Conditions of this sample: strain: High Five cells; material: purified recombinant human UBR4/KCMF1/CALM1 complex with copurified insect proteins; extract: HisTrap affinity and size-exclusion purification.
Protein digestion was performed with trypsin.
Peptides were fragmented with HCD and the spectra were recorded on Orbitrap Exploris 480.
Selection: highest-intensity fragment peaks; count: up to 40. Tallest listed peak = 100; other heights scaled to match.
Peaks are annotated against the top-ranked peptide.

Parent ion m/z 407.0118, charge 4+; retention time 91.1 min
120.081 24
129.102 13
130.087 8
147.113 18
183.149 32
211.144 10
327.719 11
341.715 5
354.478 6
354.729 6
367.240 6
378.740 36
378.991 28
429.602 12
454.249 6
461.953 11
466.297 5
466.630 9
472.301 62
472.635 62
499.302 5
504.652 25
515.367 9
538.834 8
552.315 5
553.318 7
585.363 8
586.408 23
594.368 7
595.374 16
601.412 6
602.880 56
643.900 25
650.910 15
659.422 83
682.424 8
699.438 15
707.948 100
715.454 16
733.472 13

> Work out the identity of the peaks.
147.113 y1+ +K | 515.367 y4+ +LRV | 586.408 y5+ +A | 733.472 y6+ +F | 367.240 y6++ | 602.880 y10++ | 659.422 y11++ +L | 707.948 y12++ +P | 472.301 y12+++ | 354.478 y12++++ | 504.652 y13+++ +P | 378.740 y13++++ | 211.144 b2+ +IP | 129.102 y1-H2O+ | 130.087 y1-NH3+ | 594.368 y10-NH3++ | 650.910 y11-NH3++ | 699.438 y12-NH3++ | 183.149 a2+ | 682.424 internal-PLTRTL | 120.081 imm(F) | 354.729 y12++++ 13C | 378.991 y13++++ 13C | 472.635 y12+++ 13C

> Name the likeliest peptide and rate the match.
IPPLTRTLFALRVK (confidence 99%)